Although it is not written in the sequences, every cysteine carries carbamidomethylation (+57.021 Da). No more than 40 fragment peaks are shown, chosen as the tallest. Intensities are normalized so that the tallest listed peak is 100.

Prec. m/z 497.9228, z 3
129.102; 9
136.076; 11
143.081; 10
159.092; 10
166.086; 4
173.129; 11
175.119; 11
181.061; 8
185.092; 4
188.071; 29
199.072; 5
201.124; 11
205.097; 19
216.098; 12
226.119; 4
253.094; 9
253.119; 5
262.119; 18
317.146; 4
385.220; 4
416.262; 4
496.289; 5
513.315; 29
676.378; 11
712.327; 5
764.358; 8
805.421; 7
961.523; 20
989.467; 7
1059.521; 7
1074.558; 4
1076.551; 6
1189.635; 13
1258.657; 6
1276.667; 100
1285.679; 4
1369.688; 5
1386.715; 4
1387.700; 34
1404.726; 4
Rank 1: SQSLDREYPQIR
Match confidence: 0.99
Modifications: none
Elemental formula: C63H102N20O22
Theoretical neutral mass: 1490.7478 Da
Cleavages seen: 10 of 11
Protein match: Vitellogenin-6 (vit-6, P18948)
Precursor neutral mass: 1490.747 Da
Peptide ends: one end was not made by the enzyme
Fragment annotation: Imm-Y (136.08); internal SL-CO (173.13); y1 (175.12); b2-NH3 (199.07); internal SL (201.12); b2 (216.10); internal PQ (226.12); internal LDR (385.22); y3 (416.26); y4-NH3 (496.29); y4 (513.32); y5 (676.38); y6 (805.42); y7 (961.52); y8-NH3 (1059.52); y8 (1076.55); y9 (1189.64); y10-H2O (1258.66); y10 (1276.67); y11-H2O (1386.72); y11-NH3 (1387.70); y11 (1404.73)

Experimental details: Sample: Caenorhabditis elegans. Recorded for this sample: strain: syp-4::ha(ie29); gfp::cosa-1(meIs8); genotype: HA-tagged SYP-4, GFP-tagged COSA-1; material: meiotic nuclei from germline; time: young adult (48 hours after L1); medium: peptone-enriched nematode growth medium with E. coli OP50; treatment: bait: anti-HA antibody (SYP-4::HA); extract: anti-HA immunoprecipitation, in-gel digestion. Digestion enzyme: chymotrypsin.